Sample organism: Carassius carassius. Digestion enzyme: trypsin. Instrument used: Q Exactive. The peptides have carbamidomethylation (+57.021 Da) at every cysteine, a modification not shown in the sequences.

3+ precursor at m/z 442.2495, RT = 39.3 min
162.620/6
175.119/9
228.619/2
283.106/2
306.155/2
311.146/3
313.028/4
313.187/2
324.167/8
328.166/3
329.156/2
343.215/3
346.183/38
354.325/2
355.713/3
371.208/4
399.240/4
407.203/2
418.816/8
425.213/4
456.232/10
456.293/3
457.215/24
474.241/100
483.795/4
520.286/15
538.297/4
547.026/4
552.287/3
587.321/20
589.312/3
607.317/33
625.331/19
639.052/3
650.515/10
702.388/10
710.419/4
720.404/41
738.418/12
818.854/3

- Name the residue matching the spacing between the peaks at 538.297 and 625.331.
  Subtraction gives 87.034, which matches the residue mass of serine (S) (87.032).

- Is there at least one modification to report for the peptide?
  None.

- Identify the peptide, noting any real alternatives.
  SVHTLSLIQGNR
How sure: 99%
Could also be: none

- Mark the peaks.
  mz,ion
175.119,y1+
306.155,b3-H2O+
324.167,b3+
329.156,y3-NH3+
346.183,y3+
407.203,b4-H2O+
425.213,b4+
456.232,y4-H2O+
457.215,y4-NH3+
474.241,y4+
520.286,b5-H2O+
538.297,b5+
587.321,y5+
607.317,b6-H2O+
625.331,b6+
710.419,a7+
720.404,b7-H2O+
738.418,b7+

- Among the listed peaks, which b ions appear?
  b3, b4, b5, b6 and b7.

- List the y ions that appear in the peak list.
  y1, y3, y4 and y5.